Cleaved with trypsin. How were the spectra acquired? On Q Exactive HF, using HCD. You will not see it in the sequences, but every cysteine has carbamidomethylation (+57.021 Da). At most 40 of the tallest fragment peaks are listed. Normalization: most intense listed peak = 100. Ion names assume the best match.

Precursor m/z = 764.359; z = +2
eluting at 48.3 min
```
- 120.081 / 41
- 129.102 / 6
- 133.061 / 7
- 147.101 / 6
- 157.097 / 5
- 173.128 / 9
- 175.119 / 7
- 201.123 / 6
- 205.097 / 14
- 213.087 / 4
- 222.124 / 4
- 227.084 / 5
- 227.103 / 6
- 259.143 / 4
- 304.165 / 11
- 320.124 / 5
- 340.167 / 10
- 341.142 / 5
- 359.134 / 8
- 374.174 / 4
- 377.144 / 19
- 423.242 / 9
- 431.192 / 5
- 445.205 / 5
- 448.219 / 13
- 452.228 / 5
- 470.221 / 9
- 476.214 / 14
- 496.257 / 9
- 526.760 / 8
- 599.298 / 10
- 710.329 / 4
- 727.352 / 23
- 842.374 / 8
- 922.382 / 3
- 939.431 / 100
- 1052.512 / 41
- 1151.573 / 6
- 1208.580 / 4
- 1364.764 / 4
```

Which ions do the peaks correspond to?
120.081 imm(F), 129.102 GV-28 internal, 157.097 GV internal, 175.119 y_1, 205.097 FG internal, 213.087 PD internal, 304.165 FGV internal, 320.124 b_3, 359.134 b_4-18, 377.144 b_4, 448.219 a_5, 452.228 y_4, 470.221 y_8^2, 476.214 b_5, 526.760 y_9^2, 599.298 y_5, 710.329 y_6-17, 727.352 y_6, 842.374 y_7, 939.431 y_8, 1052.512 y_9, 1151.573 y_10

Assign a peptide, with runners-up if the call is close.
GDFGVLPDQFGYGR (90%)

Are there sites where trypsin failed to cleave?
The peptide contains none.

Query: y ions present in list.
y1, y4, y5, y6, y7, y8, y9 and y10.

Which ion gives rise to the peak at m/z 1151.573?
m/z: 1151.573 | Ion: y_10 | Description: the last 10 residues (VLPDQFGYGR), charge 1+